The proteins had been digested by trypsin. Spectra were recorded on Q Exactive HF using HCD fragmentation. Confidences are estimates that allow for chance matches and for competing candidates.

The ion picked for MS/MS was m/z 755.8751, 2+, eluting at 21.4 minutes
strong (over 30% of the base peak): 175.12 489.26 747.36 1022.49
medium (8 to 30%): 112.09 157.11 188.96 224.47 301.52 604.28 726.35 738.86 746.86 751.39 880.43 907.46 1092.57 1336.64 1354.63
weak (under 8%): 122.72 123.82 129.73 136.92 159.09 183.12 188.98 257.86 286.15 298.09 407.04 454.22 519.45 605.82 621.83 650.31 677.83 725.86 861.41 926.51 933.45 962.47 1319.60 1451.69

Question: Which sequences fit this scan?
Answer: RAASYTKEDWQR
Certainty: 99%

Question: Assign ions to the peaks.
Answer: y1 (175.12) | y3 (489.26) | y4 (604.28) | y6 (861.41) | y7 (962.47) | y11 (1354.63) | y11++ (677.83) | b8 (907.46) | b9 (1022.49) | b11 (1336.64) | y1-H2O (157.11) | y2-NH3 (286.15) | b11-NH3 (1319.60) | parent-H2O++ (746.86) | parent-NH3++ (747.36) | immonium R-NH3 (112.09) | immonium W (159.09)

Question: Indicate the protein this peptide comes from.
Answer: MerR family transcriptional regulator (OGH68_20370, A0ABY6ICW9), residues 151 to 162.

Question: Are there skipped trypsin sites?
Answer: 2; cleavage was missed after R1 and K7.

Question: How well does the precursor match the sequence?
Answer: With a calculated m/z of 755.8735, the error comes to +2.1 ppm.

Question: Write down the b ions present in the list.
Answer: b8, b9 and b11.